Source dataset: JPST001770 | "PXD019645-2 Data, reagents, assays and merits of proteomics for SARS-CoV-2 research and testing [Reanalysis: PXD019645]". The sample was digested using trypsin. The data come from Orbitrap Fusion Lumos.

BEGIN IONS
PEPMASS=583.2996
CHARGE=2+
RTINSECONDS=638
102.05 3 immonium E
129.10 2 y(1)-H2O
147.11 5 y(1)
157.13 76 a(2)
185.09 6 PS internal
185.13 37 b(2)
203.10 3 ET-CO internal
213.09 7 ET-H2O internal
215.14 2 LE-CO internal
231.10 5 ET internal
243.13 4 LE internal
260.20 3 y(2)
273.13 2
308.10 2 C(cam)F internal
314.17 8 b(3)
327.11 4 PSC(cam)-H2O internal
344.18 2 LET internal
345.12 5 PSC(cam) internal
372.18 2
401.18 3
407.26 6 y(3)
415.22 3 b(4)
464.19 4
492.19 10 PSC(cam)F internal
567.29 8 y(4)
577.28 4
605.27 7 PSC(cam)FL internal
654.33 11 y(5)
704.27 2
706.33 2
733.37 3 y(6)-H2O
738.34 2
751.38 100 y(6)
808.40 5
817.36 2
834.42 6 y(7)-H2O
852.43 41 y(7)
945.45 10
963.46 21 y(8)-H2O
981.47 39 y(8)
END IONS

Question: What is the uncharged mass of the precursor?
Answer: 1164.585 Da = 2 × (m/z − 1.00728).

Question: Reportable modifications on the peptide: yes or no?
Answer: Yes, it bears carbamidomethylation on C7.

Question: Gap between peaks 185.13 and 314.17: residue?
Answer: The observed gap, 129.04, agrees with the residue mass of glutamate (E), 129.04.

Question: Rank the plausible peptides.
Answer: ALETPSC(cam)FLK
Est. probability: 99%

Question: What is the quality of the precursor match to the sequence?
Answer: Since the calculated m/z is 583.2997, the error works out to -0.2 ppm.

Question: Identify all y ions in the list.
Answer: y1, y2, y3, y4, y5, y6, y7 and y8.

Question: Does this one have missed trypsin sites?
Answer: Missed cleavages: none.

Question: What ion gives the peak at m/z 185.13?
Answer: The ion b(2) gives the peak at m/z 185.13; it corresponds to the first 2 residues (AL), charge 1+.